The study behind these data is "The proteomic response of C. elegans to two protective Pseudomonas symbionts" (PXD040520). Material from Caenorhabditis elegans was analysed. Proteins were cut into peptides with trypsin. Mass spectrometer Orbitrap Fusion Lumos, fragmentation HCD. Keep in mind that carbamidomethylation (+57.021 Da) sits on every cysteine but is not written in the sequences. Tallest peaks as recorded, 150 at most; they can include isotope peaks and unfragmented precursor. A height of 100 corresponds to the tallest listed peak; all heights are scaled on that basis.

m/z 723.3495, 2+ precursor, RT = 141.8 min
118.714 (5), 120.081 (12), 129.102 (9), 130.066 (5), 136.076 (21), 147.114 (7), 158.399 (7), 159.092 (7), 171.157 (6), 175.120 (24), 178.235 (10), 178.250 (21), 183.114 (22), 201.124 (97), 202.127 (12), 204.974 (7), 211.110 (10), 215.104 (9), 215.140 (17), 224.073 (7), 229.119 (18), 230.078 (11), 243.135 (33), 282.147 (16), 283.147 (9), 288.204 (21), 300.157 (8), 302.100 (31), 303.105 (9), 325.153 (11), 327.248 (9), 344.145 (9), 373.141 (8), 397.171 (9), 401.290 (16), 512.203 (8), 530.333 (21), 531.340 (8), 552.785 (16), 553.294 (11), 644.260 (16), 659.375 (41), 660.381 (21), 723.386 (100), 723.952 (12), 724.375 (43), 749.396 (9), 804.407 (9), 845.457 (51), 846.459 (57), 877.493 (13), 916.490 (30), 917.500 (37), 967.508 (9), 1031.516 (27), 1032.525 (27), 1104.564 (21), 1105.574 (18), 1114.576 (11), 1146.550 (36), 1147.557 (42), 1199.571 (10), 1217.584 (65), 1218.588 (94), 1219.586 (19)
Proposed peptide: EVADDAWEELLR, 99%
Elemental formula: C63H96N16O23
Calculated monoisotopic mass: 1444.6834 Da
Mass error: +0.7 ppm
Intensity explained: 59%
Bond coverage: 10 of 11
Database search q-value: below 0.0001
Order not shown by the fragments: E1-V2
Marked peaks:
159.092 → immonium W
175.120 → y1
201.124 → a2
202.127 → a2+i
211.110 → b2-H2O
215.140 → int EL-CO
229.119 → b2
243.135 → int EL
282.147 → b3-H2O
288.204 → y2
300.157 → b3
302.100 → int ADD
303.105 → int ADD+i
397.171 → b4-H2O
401.290 → y3
512.203 → b5-H2O
530.333 → y4
531.340 → y4+i
659.375 → y5
660.381 → y5+i
845.457 → y6
916.490 → y7
1031.516 → y8
1032.525 → y8+i
1146.550 → y9
1147.557 → y9+i
1199.571 → y10-H2O
1217.584 → y10
1218.588 → y10+i
1219.586 → y10+2i